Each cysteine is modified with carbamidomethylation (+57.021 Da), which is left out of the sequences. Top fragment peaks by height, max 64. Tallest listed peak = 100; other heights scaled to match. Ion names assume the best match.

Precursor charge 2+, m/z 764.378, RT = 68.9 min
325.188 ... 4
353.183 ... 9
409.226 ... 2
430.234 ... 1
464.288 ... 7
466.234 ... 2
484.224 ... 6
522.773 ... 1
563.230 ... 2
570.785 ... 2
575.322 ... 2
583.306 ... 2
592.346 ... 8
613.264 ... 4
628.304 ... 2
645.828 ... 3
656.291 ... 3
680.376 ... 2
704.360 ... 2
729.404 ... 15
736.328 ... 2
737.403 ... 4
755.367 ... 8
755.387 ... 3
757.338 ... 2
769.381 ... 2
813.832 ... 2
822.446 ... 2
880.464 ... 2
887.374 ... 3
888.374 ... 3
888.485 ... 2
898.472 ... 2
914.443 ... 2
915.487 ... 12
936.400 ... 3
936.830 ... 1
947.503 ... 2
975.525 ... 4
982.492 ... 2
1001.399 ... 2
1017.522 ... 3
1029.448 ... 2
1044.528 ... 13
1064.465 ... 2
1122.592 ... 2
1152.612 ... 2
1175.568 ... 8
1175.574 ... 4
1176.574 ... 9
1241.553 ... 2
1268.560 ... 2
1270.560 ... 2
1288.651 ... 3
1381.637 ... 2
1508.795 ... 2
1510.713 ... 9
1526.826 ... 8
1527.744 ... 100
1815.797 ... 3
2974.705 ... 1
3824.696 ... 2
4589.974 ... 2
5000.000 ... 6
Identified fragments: 464.29 y4, 592.35 y5, 729.40 y6, 915.49 y7, 1044.53 y8, 522.77 y8++, 1175.57 y9, 1288.65 y10, 353.18 b3, 484.22 b4, 613.26 b5, 936.40 b7, 1064.47 b8, 1268.56 b10, 1381.64 b11, 575.32 y5-NH3, 325.19 a3, 755.37 precursor-H2O++, 1527.74 precursor, 1176.57 y9 13C
Rank 1: [Gln->pyro-Glu]-QQIMEWHQGFLK
Reliability: 0.99
Runners-up: none
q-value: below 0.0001 | Measured neutral mass: 1526.741 Da | Order not fixed by the main ion series: Q1-Q2, G9-F10

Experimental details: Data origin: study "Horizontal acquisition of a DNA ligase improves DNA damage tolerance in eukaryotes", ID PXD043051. The analysed material came from Adineta vaga. Experimental condition: material: whole animal soluble protein extract. Protein digestion was performed with trypsin. The instrument in this experiment was timsTOF Pro.